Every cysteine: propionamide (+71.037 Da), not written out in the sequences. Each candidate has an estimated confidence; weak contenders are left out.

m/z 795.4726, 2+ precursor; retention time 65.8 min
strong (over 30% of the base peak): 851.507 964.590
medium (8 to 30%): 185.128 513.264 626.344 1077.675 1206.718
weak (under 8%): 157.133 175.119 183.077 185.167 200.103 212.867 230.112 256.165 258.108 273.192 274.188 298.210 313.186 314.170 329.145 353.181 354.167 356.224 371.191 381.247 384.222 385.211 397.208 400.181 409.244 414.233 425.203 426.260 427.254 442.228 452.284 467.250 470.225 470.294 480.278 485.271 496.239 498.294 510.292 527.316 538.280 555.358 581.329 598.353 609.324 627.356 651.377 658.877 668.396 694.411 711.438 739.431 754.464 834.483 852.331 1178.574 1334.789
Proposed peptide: ALAQEILPQAPIAVR, probability 99%
Mods: none
Error: +0.4 ppm
Explained intensity: 83%
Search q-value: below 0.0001
Protein's organism: Bos taurus
Observed mass: 1588.931 Da
Residues the ladder does not order: A1-L2, Q9-A10, P11-A13
Ions assigned: a2 157.133; y1 175.119; b2 185.128; internal AQ 200.103; internal QE-CO 230.112; b3 256.165; internal QE 258.108; y2 274.188; internal LAQ 313.186; internal AQE 329.145; internal QEI-H2O 353.181; internal QEI 371.191; internal PIAV 381.247; b4 384.222; y8++ 426.260; internal LAQE 442.228; internal ILPQ 452.284; a5 485.271; b5-NH3 496.239; b5 513.264; y5 555.358; a6 598.353; b6-NH3 609.324; b6 626.344; y12-H2O++ 658.877; y13-H2O++ 694.411; a7 711.438; b7 739.431; y7 754.464; y8-NH3 834.483; y8 851.507; y9 964.590; y10 1077.675; y11 1206.718; y12 1334.789

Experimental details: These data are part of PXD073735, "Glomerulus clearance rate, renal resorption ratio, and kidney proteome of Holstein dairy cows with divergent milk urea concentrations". The sample analysed here came from Bos taurus. The sample: strain: German Holstein; material: kidney cortex and medulla; medium: total mixed ration, 15% crude protein. The proteins underwent trypsin digestion. For these measurements the instrument was Q Exactive HF.